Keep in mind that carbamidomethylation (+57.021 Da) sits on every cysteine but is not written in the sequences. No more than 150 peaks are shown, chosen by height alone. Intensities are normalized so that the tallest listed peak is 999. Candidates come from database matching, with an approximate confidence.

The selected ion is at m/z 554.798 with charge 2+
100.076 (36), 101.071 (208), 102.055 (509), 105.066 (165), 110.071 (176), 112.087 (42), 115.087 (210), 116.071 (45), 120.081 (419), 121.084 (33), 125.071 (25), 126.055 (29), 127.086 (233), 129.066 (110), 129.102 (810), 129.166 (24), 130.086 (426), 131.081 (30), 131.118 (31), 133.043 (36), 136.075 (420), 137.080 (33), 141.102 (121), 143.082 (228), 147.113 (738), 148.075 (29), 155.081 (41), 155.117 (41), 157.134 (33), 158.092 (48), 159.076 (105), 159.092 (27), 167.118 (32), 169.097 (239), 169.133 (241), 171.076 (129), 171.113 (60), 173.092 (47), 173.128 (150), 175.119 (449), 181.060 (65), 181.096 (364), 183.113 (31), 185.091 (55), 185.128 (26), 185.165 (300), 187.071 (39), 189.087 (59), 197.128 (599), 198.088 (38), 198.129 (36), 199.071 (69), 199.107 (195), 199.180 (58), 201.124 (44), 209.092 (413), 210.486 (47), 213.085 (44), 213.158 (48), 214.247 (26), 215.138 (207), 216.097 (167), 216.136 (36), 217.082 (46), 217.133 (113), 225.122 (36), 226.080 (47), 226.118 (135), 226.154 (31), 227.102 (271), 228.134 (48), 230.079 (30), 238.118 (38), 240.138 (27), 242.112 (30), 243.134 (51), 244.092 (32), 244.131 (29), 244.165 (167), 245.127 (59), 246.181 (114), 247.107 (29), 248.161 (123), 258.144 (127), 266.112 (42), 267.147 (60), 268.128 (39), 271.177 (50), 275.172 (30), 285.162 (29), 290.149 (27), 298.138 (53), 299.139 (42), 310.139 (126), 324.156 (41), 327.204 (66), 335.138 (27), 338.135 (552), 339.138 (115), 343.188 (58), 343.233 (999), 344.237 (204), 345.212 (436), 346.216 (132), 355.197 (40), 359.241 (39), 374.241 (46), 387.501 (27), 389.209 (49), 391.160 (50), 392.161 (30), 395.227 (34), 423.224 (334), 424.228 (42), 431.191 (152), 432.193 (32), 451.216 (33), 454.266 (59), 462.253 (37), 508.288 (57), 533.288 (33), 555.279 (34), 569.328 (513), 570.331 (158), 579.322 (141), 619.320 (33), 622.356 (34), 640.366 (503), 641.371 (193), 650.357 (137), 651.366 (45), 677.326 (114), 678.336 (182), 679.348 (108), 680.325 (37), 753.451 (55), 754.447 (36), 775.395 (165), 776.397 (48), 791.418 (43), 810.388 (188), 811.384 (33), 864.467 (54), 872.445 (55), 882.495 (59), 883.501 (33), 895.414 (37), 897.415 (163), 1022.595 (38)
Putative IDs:
- EPEIAPEPVK	0.99
Chemical formula: C50H81N11O17 | Intensity explained: 40% | Backbone bonds with an ion: 7 of 9 | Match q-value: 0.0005 | Source protein: Cathepsin propeptide inhibitor domain-containing protein (PHATRDRAFT_42494, B7FRH5) | Protein positions: 724-733 | Organism: Phaeodactylum tricornutum | Neutral mass: 1107.581 Da
Identified fragments:
343.233 → y3
129.102 → y1-18
147.113 → y1
338.135 → b3-18
569.328 → y5
102.055 → a1
640.366 → y6
130.086 → y1-17
209.092 → b2-18
423.224 → internal PEPV
227.102 → b2
344.237 → y3 isotope
199.107 → a2
641.371 → y6 isotope
570.331 → y5 isotope
339.138 → b3-18 isotope
246.181 → y2
454.266 → y4-18
882.495 → y8
753.451 → y7
298.138 → internal APE
424.228 → internal PEPV isotope
324.156 → internal PEP
754.447 → y7 isotope
622.356 → y6-18
451.216 → b4-18
883.501 → y8 isotope

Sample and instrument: Biological source: Phaeodactylum tricornutum. 20 µg protein stacked in NuPAGE gel, in-gel trypsin digestion, tip-based strong cation exchange into 4 fractions, C18 desalting; nanoLC (Reprosil C18, 140 min gradient) on Q Exactive HF, data-dependent MS/MS. Recorded for this sample: strain: Pt1 CCMP2561; material: cells; time: 7 days. Cleaved with trypsin. Spectra were recorded on Q Exactive HF using HCD fragmentation.